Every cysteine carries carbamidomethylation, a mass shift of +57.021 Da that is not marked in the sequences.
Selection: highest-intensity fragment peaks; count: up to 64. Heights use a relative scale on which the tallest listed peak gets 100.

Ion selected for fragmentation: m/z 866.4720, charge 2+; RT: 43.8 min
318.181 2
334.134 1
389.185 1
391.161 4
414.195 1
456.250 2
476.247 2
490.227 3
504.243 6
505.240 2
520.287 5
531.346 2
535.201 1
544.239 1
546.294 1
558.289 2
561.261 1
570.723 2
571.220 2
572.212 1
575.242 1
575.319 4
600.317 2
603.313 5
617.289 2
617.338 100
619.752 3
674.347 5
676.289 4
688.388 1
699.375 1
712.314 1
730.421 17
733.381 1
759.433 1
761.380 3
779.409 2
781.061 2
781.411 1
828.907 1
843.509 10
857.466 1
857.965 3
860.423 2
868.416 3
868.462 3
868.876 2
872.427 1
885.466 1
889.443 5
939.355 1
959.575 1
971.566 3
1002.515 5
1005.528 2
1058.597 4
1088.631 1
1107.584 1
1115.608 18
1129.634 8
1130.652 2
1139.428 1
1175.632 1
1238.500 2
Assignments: 617.34 y5+ | 1115.61 b11+ | 730.42 y6+ | 843.51 y7+ | 1129.63 y10+ | 504.24 b5+ | 520.29 y4+ | 889.44 b9+ | 1002.52 b10+ | 603.31 b6+ | 674.35 b7+ | 1058.60 y9+ | 575.32 a6+ | 391.16 int GFGE | 761.38 b8+ | 971.57 y8+ | 857.97 precursor-NH3++ | 318.18 b3+ | 476.25 a5+ | 600.32 y5-NH3+ | 781.41 y14++ | 733.38 a8+ | 857.47 precursor-H2O++ | 699.38 y13-NH3++
What it could be:
1. IGFGEVASQLLPPFTR (confident, 99%)
Modifications: none
Elemental formula: C81H126N20O22
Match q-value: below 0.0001
Stretches of unproven order: I1-G2, G4-E5, P13-R16

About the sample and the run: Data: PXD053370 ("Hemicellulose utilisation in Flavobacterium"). Derived from Flavobacterium sp. F52. Sample conditions: strain: DSM2064 (UW101); material: whole cells; medium: minimal A medium with xyloglucan. The digesting enzyme was trypsin. The instrument used was Orbitrap Fusion.